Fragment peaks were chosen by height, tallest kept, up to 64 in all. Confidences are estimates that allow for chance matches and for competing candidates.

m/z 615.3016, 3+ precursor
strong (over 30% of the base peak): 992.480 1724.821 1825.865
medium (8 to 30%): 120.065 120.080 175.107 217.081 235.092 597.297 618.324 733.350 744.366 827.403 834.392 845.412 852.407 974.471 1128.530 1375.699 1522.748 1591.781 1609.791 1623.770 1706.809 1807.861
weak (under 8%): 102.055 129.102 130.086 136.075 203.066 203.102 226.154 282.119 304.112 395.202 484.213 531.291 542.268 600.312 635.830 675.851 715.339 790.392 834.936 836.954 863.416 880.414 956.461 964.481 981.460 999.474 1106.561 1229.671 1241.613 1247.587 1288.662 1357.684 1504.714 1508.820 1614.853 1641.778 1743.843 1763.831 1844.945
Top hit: TTGSHIFTFPKASFSDT, probability 99%
PTMs: none; Formula: C84H122N20O27; Calculated mass: 1842.8788 Da; Mass error: +2.2 ppm; Matched intensity: 69%; From protein: E3 ubiquitin-protein ligase TRIM38 (TRIM38, Q58DK8); Organism: Bos taurus; Order not shown by the fragments: G3-H5, P10-A12, F14-S15
Peak labels: 120.065 -> y1 | 235.092 -> y2 | 852.407 -> y8 | 999.474 -> y9 | 1247.587 -> y11 | 1641.778 -> y15 | 203.102 -> b2 | 484.213 -> b5 | 597.297 -> b6 | 744.366 -> b7 | 845.412 -> b8 | 992.480 -> b9 | 1288.662 -> b12 | 1375.699 -> b13 | 1609.791 -> b15 | 1724.821 -> b16 | 102.055 -> y1-H2O | 217.081 -> y2-H2O | 304.112 -> y3-H2O | 834.392 -> y8-H2O | 981.460 -> y9-H2O | 1623.770 -> y15-H2O | 827.403 -> b8-H2O | 974.471 -> b9-H2O | 600.312 -> b11-H2O++ | 635.830 -> b12-H2O++ | 1357.684 -> b13-H2O | 1591.781 -> b15-H2O | 1706.809 -> b16-H2O | 175.107 -> a2 | 964.481 -> a9 | 203.066 -> SD internal | 226.154 -> PK internal | 282.119 -> GSH internal | 395.202 -> GSHI internal | 531.291 -> PKASF internal | 618.324 -> PKASFS internal | 120.080 -> Imm-F

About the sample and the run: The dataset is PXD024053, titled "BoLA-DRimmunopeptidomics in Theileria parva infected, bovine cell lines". Organism: Bos taurus. Immunopeptidomics of Theileria parva-infected bovine lymphocyte cell lines with defined BoLA genotypes, to identify parasite peptides presented by BoLA-I and BoLA-DR as candidate T-cell antigens. These runs hold BoLA-DR (ILA-21) eluted peptides from individual cell lines, split into pooled odd and even HPLC fractions. No protease was used to prepare these peptides.